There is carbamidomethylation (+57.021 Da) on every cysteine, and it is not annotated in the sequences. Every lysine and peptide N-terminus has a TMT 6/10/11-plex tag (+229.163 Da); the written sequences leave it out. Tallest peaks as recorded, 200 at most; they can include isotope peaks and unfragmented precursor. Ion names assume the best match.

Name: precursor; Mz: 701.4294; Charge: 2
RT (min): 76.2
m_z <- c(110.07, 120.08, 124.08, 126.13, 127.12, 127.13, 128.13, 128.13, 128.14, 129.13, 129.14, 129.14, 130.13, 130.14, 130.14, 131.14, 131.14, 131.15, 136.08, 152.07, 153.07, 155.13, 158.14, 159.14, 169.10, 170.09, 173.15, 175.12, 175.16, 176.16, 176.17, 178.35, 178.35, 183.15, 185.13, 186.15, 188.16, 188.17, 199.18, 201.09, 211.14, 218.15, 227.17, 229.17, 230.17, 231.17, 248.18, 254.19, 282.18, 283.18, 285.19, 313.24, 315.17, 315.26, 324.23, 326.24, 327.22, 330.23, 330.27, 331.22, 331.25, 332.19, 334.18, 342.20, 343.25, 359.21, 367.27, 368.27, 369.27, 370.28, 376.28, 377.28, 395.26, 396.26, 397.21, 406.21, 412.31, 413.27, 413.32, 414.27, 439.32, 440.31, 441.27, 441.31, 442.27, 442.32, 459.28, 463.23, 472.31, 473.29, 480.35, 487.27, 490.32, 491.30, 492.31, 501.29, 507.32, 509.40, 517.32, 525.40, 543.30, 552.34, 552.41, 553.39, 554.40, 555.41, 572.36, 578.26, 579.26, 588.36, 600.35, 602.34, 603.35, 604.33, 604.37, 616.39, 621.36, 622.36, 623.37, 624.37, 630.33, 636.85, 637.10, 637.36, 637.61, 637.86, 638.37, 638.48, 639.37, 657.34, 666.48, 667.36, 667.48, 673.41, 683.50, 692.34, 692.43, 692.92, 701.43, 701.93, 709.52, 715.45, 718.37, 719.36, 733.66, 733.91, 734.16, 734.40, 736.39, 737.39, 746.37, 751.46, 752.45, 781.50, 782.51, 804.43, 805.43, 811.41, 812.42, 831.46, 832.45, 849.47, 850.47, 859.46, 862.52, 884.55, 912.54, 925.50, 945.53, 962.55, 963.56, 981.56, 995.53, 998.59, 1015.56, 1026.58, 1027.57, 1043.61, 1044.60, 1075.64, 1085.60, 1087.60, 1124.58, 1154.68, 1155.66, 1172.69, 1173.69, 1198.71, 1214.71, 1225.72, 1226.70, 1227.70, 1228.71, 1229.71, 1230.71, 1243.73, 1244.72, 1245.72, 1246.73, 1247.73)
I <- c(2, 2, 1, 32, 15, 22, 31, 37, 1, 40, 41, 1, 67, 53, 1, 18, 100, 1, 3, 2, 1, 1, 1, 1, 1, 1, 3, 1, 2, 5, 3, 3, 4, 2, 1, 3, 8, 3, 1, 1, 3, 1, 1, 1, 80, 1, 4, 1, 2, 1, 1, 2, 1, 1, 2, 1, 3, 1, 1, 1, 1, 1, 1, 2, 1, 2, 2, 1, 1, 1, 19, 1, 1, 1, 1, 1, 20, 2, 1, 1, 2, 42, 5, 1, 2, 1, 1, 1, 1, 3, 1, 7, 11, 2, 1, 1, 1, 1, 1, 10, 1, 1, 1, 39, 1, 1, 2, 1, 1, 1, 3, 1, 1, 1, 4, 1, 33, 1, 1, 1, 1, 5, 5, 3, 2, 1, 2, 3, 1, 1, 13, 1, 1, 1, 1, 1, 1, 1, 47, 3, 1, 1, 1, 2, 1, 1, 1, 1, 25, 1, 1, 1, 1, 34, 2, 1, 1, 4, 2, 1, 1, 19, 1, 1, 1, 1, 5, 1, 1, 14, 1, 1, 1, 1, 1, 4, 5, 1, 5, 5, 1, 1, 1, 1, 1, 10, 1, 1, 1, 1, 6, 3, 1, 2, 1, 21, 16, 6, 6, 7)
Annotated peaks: y1 376.28; y2 490.32; y3 621.36; y4 736.39; y5 849.47; y6 962.55; y7 1075.64; b1 327.22; b2 440.31; b3 553.39; b4 666.48; b5 781.50; b6 912.54; b7 1026.58; y2-H2O 472.31; y2-NH3 473.29; y3-H2O 603.35; y3-NH3 604.33; y4-H2O 718.37; y4-NH3 719.36; y5-H2O 831.46; y5-NH3 832.45; y6-NH3 945.53; a2 412.31; a3 525.40; a4 638.48; a6 884.55; a7 998.59; prec-H2O 2+ 692.43; prec-NH3 2+ 692.92; prec 2+ 701.43; internal-LL-CO 199.18; internal-LL 227.17; internal-LID 342.20; cleaved tag 230.17; tag reporter 126.13; tag reporter 127.12; tag reporter 127.13; tag reporter 128.13; tag reporter 128.13; tag reporter 128.14; tag reporter 129.13; tag reporter 129.14; tag reporter 129.14; tag reporter 130.13; tag reporter 130.14; tag reporter 130.14; tag reporter 131.14; tag reporter 131.14; tag reporter 131.15; cleaved tag M+1 231.17; y1 M+1 377.28; a2 M+1 413.32; b2 M+1 441.31; b3 M+1 554.40; y3 M+1 622.36; y3 M+2 623.37; b4 M+1 667.48; prec 2+ M+1 701.93; y4 M+1 737.39; b5 M+1 782.51; y5 M+1 850.47; y6 M+1 963.56
ID: PLLIDMNK (prob. 0.99)
Mods: only the fixed ones
Mass error: -1.8 ppm
Cleavages seen: 7 of 7
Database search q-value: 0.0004
Protein: Plectin (PLEC, Q15149)
Residues: 339-346
Measured neutral mass: 1400.844 Da
Residues whose order the peaks leave open: none

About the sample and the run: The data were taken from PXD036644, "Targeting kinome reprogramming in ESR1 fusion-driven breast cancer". Organisms in this study: Homo sapiens and Mus musculus. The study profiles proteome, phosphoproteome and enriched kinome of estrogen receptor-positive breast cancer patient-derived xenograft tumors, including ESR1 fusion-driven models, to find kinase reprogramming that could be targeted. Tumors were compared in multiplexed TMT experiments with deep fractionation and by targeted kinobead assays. Sample conditions: material: patient-derived xenograft tumor; clinical group: ER-positive breast cancer; fraction: 04. Digestion protease: trypsin. Instrument: LTQ Orbitrap (fragmentation by HCD).